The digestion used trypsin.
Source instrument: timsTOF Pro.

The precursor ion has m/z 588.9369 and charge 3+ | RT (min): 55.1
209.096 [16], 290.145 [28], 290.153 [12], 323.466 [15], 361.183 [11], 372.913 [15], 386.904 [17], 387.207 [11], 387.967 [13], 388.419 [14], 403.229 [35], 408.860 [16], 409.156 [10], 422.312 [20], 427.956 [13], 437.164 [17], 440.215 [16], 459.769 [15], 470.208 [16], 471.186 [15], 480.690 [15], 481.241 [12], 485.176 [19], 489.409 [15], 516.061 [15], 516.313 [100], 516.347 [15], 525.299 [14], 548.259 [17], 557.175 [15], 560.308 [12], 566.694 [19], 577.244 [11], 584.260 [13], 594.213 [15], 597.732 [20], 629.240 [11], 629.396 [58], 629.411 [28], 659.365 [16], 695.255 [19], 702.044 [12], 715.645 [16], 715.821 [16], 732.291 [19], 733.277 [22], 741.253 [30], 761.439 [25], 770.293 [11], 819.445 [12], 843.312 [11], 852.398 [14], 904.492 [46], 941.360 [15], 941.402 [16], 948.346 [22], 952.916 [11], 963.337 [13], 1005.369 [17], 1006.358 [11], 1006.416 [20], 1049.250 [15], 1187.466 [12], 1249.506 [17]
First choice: AHFNM(+15.99)DESGMLLLDR (very high)
Modified residues: oxidation on M5; Theoretical neutral mass: 1763.7971 Da; Precursor error: -4.7 ppm; Matched intensity: 30%; Backbone bonds with an ion: 8 of 14; Order taken from the database: A1-N4, M5-E7, D14-R15
Assignments:
mz,ion
516.313,y(4)
629.396,y(5)
904.492,y(8)
403.229,y(3)
290.145,y(2)
948.346,b(8)
1249.506,b(11)
1005.369,b(9)
470.208,b(4)
843.312,b(7)-H2O
409.156,int. FNM(+15.99)